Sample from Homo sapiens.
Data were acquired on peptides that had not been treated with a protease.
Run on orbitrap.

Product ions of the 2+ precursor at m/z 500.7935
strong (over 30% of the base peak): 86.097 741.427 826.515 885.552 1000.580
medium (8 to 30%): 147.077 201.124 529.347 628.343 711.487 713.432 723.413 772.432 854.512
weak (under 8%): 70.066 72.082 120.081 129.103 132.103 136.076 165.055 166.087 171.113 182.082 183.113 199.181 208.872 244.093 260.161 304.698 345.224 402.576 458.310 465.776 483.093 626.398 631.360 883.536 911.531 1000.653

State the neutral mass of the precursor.
999.572 Da, calculated as (m/z − 1.00728) × 2.

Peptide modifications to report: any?
No modifications to list.

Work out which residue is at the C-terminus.
Alanine (A)

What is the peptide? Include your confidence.
DLRDKILGA
How sure: fairly high
Next best: RDKLDILGA [very low]

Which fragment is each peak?
precursor	1000.580
a7	826.515
imm(L/I)	86.097
b6	741.427
y8	885.552
b7	854.512
b6-H2O	723.413
a6	713.432
a2	201.124
b5	628.343
y2	147.077
y3	260.161
a8	883.536
b8	911.531